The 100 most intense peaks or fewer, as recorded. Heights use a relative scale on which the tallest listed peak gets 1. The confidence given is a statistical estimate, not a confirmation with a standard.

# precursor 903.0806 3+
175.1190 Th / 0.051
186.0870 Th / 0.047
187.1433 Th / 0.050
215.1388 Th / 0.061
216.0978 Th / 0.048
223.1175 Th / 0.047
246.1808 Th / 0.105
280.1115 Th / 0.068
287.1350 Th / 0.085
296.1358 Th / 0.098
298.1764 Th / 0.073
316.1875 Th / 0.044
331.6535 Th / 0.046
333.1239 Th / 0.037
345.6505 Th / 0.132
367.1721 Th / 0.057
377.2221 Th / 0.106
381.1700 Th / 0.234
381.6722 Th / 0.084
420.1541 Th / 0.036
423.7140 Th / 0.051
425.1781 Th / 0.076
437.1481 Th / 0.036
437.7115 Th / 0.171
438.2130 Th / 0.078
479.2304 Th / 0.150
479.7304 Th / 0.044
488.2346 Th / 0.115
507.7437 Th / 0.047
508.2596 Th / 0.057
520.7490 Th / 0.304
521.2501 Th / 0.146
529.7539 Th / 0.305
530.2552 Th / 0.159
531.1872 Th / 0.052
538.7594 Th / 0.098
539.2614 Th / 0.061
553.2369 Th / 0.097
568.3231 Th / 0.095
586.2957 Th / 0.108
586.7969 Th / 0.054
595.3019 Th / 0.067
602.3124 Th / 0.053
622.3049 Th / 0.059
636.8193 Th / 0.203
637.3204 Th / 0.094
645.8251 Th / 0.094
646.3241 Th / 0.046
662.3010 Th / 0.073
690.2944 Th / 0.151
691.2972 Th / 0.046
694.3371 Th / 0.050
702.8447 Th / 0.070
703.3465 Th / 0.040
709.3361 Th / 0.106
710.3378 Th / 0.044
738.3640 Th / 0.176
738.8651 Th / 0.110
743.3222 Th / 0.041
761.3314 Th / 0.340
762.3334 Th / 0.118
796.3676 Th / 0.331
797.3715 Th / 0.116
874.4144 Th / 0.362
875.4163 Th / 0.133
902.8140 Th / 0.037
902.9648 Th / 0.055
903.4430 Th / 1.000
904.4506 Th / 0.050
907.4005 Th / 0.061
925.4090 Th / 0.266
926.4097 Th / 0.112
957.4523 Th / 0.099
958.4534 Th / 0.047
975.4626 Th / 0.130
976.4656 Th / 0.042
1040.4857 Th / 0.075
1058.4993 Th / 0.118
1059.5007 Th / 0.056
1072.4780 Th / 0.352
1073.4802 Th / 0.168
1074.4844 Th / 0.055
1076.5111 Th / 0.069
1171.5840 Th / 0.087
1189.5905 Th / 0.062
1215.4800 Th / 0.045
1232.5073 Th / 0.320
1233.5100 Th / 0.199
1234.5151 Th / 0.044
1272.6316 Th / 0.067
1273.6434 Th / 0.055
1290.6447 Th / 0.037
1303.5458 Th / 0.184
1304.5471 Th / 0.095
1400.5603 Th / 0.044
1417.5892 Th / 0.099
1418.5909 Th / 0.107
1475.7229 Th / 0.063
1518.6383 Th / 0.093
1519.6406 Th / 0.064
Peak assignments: 246.1808 (y2), 377.2221 (y3), 508.2596 (y4), 622.3049 (y5), 709.3361 (y6), 796.3676 (y7), 925.4090 (y8), 1072.4780 (y9), 1232.5073 (y10), 1303.5458 (y11), 1417.5892 (y12), 1518.6383 (y13), 296.1358 (b3), 425.1781 (b4), 553.2369 (b5), 690.2944 (b6), 345.6505 (b6 2+), 761.3314 (b7), 381.1700 (b7 2+), 874.4144 (b8), 437.7115 (b8 2+), 975.4626 (b9), 488.2346 (b9 2+), 1076.5111 (b10), 538.7594 (b10 2+), 1189.5905 (b11), 595.3019 (b11 2+), 1290.6447 (b12), 645.8251 (b12 2+), 702.8447 (b13 2+), 1475.7229 (b14), 738.3640 (b14 2+), 907.4005 (y8-H2O), 1215.4800 (y10-NH3), 1400.5603 (y12-NH3), 743.3222 (b7-H2O), 957.4523 (b9-H2O), 479.2304 (b9-H2O 2+), 1058.4993 (b10-H2O), 529.7539 (b10-H2O 2+), 1171.5840 (b11-H2O), 586.2957 (b11-H2O 2+), 1272.6316 (b12-H2O), 636.8193 (b12-H2O 2+), 694.3371 (b13-NH3 2+), 662.3010 (a6), 186.0870 (internal NA), 187.1433 (internal IT-CO), 215.1388 (internal IT), 216.0978 (internal TN), 287.1350 (internal TNA), 298.1764 (internal ITT-H2O), 316.1875 (internal ITT), 333.1239 (internal SNM), 420.1541 (internal SSNM), 437.1481 (internal C[Carbamidomethyl]FE), 381.6722 (b7 2+ M+1), 438.2130 (b8 2+ M+1), 479.7304 (b9-H2O 2+ M+1), 530.2552 (b10-H2O 2+ M+1), 539.2614 (b10 2+ M+1), 586.7969 (b11-H2O 2+ M+1), 637.3204 (b12-H2O 2+ M+1), 646.3241 (b12 2+ M+1), 691.2972 (b6 M+1), 703.3465 (b13 2+ M+1), 710.3378 (y6 M+1), 738.8651 (b14 2+ M+1), 762.3334 (b7 M+1), 797.3715 (y7 M+1), 875.4163 (b8 M+1), 926.4097 (y8 M+1), 958.4534 (b9-H2O M+1), 976.4656 (b9 M+1), 1059.5007 (b10-H2O M+1), 1073.4802 (y9 M+1), 1074.4844 (y9 M+2), 1233.5100 (y10 M+1), 1234.5151 (y10 M+2), 1273.6434 (b12-H2O M+1), 1304.5471 (y11 M+1), 1418.5909 (y12 M+1), 1519.6406 (y13 M+1)
Call: SAHEQHAITTLTNAC[Carbamidomethyl]FESSNMMVK
Match probability: 99%
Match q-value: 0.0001
Protein match: Tubulin alpha-4 chain (alphaTub67C, P06606)
Observed mass: 2706.220 Da
Stretches of unproven order: S1-H3, V23-K24

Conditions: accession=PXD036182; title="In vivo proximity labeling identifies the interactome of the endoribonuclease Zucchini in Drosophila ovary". The sample analysed here came from Drosophila melanogaster. The sample: material: ovary; genotype: transgenic Zucchini-TurboID; treatment: bait: Zucchini-TurboID; extract: streptavidin-enriched biotinylated peptides. Proteins were proteolysed with trypsin. Fragment spectra were generated by HCD and measured on Orbitrap Eclipse.